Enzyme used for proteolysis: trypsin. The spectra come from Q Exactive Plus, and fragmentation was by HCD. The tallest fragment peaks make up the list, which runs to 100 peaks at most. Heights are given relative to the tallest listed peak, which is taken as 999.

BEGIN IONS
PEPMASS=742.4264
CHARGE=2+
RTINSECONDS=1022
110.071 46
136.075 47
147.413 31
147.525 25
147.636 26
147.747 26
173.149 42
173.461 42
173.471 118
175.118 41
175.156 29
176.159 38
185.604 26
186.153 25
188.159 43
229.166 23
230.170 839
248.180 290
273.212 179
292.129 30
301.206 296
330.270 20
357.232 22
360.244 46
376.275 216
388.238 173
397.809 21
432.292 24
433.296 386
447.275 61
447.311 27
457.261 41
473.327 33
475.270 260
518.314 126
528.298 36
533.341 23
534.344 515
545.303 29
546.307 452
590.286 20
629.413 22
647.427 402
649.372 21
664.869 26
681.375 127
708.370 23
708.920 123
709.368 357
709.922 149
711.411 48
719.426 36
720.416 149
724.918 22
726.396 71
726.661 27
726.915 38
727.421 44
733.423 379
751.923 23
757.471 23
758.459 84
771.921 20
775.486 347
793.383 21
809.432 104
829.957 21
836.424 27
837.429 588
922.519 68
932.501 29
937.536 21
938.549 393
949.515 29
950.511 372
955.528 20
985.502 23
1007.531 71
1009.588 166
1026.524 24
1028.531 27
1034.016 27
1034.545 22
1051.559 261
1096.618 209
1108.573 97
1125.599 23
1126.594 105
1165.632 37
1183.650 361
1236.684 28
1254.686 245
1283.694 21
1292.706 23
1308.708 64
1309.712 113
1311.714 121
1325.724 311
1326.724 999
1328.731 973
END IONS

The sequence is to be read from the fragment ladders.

The neutral mass calculated from the precursor m/z 742.4264 and charge 2+ is 1482.838 Da.

The y ions, taken from the C-terminus, build up from water plus a proton (19.018):
y1 376.275: +357.257 = K(+229.16)
y2 433.296: +57.021 = G
y3 534.344: +101.048 = T
y4 647.427: +113.083 = L/I
y5 775.486: +128.059 = Q
y6 938.549: +163.063 = Y
y7 1009.588: +71.039 = A
y8 1096.618: +87.030 = S
y9 1183.650: +87.032 = S
The last y ion falls 300.20 short of MH+, which corresponds to A with the terminal +229.16

Stepping through the b ions from the N-terminus, beginning from a proton (1.007):
b1 301.206: +300.199 = A with the terminal +229.16
b2 388.238: +87.032 = S
b3 475.270: +87.032 = S
b4 546.307: +71.037 = A
b5 709.368: +163.061 = Y
b6 837.429: +128.061 = Q
b7 950.511: +113.082 = L/I
b8 1051.559: +101.048 = T
b9 1108.573: +57.014 = G
Beyond the last b ion, up to the whole peptide (MH+, less water): 357.26 = K(+229.16)

The matched sequence, (+229.16)-ASSAYQLTGK(+229.16), has a theoretical mass of 1482.845 Da. These steps cannot tell L from I.

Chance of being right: 0.99
Peak identities:
136.075 → Imm-Y
230.170 → whole tag
273.212 → a1+
292.129 → int(YQ)
301.206 → b1+
360.244 → a2+
376.275 → y1+
388.238 → b2+
433.296 → y2+
447.275 → a3+
457.261 → b3-H2O+
475.270 → b3+
518.314 → a4+
528.298 → b4-H2O+
534.344 → y3+
546.307 → b4+
629.413 → y4-H2O+
647.427 → y4+
681.375 → a5+
709.368 → b5+
733.423 → p-H2O++
757.471 → y5-H2O+
758.459 → y5-NH3+
775.486 → y5+
809.432 → a6+
837.429 → b6+
922.519 → a7+
932.501 → b7-H2O+
938.549 → y6+
950.511 → b7+
1009.588 → y7+
1051.559 → b8+
1096.618 → y8+
1108.573 → b9+
1165.632 → y9-H2O+
1183.650 → y9+